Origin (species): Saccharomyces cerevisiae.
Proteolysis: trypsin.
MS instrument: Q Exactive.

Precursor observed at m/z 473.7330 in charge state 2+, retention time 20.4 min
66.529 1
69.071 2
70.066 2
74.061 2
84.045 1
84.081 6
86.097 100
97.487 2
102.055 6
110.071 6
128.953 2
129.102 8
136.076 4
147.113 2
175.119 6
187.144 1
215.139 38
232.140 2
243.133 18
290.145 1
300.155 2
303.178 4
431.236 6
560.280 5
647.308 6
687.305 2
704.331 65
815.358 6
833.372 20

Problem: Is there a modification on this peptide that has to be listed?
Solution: No reportable modification.

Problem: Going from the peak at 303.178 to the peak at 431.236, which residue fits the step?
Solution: With a residue mass of 128.059, glutamine (Q) matches the gap of 128.058.

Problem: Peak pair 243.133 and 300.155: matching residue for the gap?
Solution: The gap amounts to 57.022; the matching residue is glycine (G) at residue mass 57.021.

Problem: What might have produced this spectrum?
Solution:
1. IEGSEQAGR 0.99

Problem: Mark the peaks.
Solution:
mz,ion
175.119,y1
232.140,y2
303.178,y3
431.236,y4
560.280,y5
647.308,y6
704.331,y7
833.372,y8
243.133,b2
300.155,b3
687.305,y7-NH3
815.358,y8-H2O
215.139,a2
84.045,E-H2O immonium
86.097,L/I immonium
102.055,E immonium

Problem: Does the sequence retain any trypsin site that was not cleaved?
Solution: Missed cleavages: none.

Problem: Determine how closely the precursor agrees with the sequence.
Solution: The error is -0.1 ppm relative to the theoretical m/z of 473.7331.

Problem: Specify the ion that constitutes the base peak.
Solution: Assignment for m/z 86.097: L/I immonium, i.e. the immonium ion of leucine or isoleucine.

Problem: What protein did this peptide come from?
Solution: Uncharacterized protein TRE1 (TRE1, Q08919), residues 411 to 419.